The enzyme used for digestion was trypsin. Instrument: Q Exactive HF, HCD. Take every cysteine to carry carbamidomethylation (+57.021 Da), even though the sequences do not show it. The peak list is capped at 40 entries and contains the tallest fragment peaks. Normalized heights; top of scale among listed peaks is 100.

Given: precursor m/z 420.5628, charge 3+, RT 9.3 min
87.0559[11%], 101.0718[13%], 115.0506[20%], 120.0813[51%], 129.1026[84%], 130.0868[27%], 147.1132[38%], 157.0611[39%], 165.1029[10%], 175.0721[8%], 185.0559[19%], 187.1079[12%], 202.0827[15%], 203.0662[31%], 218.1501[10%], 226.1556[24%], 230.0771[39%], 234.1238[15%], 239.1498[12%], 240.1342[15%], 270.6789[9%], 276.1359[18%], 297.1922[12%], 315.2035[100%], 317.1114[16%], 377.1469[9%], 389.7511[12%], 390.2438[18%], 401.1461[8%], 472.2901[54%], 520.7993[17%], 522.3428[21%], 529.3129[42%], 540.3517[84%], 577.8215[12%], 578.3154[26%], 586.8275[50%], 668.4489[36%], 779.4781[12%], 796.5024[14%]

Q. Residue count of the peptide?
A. Residue count: 11.

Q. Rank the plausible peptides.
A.
1. SN[Deamidated]NFQKPKPAK (0.85)
2. SNN[Deamidated]FQKPKPAK (0.15)
These differ only in where the modification sits.

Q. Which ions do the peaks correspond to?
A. 87.0559 N immonium, 101.0718 Q immonium, 120.0813 F immonium, 129.1026 y1-H2O, 130.0868 y1-NH3, 147.1132 y1, 175.0721 a2, 185.0559 b2-H2O, 202.0827 N[Deamidated]N-CO internal, 203.0662 b2, 218.1501 y2, 226.1556 KP internal, 230.0771 N[Deamidated]N internal, 270.6789 y5++, 276.1359 FQ internal, 297.1922 y3-H2O, 315.2035 y3, 317.1114 b3, 377.1469 N[Deamidated]NF internal, 390.2438 y7-NH3++, 472.2901 y8++, 520.7993 y9-NH3++, 529.3129 y9++, 540.3517 y5, 578.3154 y10-NH3++, 586.8275 y10++, 668.4489 y6, 779.4781 y7-NH3, 796.5024 y7

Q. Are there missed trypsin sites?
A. No site was missed.

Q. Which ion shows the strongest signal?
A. Ion y3 is the peak at m/z 315.2035: the last 3 residues (PAK), charge 1+.

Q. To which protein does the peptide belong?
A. Myosin-4 (Myh4, Q5SX39), residues 563 to 573; the same sequence is also encoded elsewhere (other genes: 2).